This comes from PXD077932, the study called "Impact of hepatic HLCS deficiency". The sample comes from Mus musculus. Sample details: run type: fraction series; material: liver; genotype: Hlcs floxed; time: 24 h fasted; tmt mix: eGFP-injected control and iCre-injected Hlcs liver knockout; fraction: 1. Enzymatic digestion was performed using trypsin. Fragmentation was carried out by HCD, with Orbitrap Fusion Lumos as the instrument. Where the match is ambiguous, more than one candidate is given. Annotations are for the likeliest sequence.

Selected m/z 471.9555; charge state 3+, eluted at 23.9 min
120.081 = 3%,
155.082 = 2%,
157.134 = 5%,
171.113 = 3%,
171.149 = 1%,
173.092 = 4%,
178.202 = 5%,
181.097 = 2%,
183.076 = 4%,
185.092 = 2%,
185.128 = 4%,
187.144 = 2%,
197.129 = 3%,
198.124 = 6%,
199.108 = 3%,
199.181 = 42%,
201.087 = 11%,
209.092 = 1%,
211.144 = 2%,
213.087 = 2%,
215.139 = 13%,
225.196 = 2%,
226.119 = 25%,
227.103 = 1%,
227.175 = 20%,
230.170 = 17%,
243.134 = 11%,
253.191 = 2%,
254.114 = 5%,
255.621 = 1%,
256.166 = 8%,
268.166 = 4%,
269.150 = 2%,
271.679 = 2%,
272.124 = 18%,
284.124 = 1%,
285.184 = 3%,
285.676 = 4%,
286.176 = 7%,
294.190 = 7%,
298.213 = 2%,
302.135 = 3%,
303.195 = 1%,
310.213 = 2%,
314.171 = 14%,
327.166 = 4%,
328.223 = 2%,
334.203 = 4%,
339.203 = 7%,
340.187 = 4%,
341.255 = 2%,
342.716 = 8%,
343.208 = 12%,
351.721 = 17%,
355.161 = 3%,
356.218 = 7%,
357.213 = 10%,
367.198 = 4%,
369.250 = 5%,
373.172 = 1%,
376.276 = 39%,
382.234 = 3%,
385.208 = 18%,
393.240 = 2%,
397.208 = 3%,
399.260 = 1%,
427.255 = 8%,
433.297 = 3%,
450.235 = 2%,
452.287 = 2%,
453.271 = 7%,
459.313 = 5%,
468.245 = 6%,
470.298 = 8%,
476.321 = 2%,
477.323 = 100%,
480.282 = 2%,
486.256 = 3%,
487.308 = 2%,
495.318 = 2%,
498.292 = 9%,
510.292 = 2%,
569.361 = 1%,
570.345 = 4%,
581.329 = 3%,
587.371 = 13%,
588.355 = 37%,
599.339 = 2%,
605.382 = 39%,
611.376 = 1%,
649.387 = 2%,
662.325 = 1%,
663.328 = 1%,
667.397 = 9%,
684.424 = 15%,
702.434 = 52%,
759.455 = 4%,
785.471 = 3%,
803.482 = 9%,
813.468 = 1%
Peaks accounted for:
376.276: y1 +K[TMT6plex]
477.323: y2 +T
605.382: y3 +Q
303.195: y3^2
702.434: y4 +P
351.721: y4^2
803.482: y5 +T
227.175: b2 +LL
356.218: b3 +E
427.255: b4 +A
498.292: b5 +A
611.376: b6 +I
459.313: y2-H2O
587.371: y3-H2O
588.355: y3-NH3
294.190: y3-H2O^2
684.424: y4-H2O
342.716: y4-H2O^2
343.208: y4-NH3^2
785.471: y5-H2O
393.240: y5-H2O^2
480.282: b5-H2O
199.181: a2
328.223: a3
399.260: a4
470.298: a5
157.134: int. AI-CO
171.113: int. TP-CO
173.092: int. EA-CO
181.097: int. TP-H2O
183.076: int. EA-H2O
185.128: int. AI
187.144: int. IT-CO
197.129: int. IT-H2O
198.124: int. PQ-CO
199.108: int. TP
201.087: int. EA
215.139: int. IT
226.119: int. PQ
243.134: int. LE
254.114: int. EAA-H2O
256.166: int. AAI
268.166: int. AIT-H2O
272.124: int. EAA
286.176: int. AIT
314.171: int. LEA
327.166: int. TPQ
357.213: int. AAIT
385.208: int. LEAA
230.170: intact tag
Putative peptide: LLEAAITPQTK[TMT6plex], 99%
PTMs: a TMT 6/10/11-plex tag on K11 | Elemental formula: C61[13C]4H113N14[15N]O19 | Theoretical neutral mass: 1412.8442 Da | Bond coverage: 9 of 10 | Species: Mus musculus | Residues whose order the peaks leave open: none